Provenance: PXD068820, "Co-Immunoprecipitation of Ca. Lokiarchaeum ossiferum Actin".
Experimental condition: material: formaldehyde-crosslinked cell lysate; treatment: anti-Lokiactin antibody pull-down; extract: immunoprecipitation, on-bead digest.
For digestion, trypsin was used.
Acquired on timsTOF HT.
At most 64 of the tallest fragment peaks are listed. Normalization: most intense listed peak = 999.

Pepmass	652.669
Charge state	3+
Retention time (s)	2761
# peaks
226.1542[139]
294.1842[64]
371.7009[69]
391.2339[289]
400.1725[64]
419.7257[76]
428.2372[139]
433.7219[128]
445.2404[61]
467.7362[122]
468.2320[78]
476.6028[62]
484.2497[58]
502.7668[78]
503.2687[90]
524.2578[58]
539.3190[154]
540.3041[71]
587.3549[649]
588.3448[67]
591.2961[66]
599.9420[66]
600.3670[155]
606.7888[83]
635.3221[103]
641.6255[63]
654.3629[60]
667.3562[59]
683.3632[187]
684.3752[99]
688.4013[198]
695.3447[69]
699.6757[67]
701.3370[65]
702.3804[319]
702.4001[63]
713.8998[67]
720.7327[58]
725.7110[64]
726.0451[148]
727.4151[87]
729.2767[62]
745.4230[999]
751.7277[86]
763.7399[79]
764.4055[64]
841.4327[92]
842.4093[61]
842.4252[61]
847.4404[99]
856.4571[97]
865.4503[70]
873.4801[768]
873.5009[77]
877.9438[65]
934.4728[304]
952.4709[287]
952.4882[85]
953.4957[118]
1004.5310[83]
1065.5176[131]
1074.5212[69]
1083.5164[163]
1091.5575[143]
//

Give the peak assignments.
m/z 226.1542: y2-H2O
m/z 294.1842: y5++
m/z 391.2339: y3
m/z 428.2372: y8-H2O++
m/z 467.7362: b8-H2O++
m/z 468.2320: b8-NH3++
m/z 502.7668: y9++
m/z 503.2687: y9++ iso1
m/z 539.3190: b5
m/z 587.3549: y5
m/z 684.3752: b6-H2O
m/z 688.4013: y6
m/z 695.3447: int. PALYYS
m/z 702.3804: b6
m/z 727.4151: y7-H2O
m/z 745.4230: y7
m/z 847.4404: b7-H2O
m/z 856.4571: y8-NH3
m/z 865.4503: b7
m/z 873.4801: y8
m/z 934.4728: b8-H2O
m/z 952.4709: b8
m/z 1004.5310: y9
m/z 1065.5176: b9-H2O
m/z 1074.5212: y10-NH3
m/z 1083.5164: b9
m/z 1091.5575: y10

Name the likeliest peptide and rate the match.
EKPALYYSMQGTPVFPK
Assignment confidence: very strong

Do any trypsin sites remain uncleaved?
Missed cleavages: none.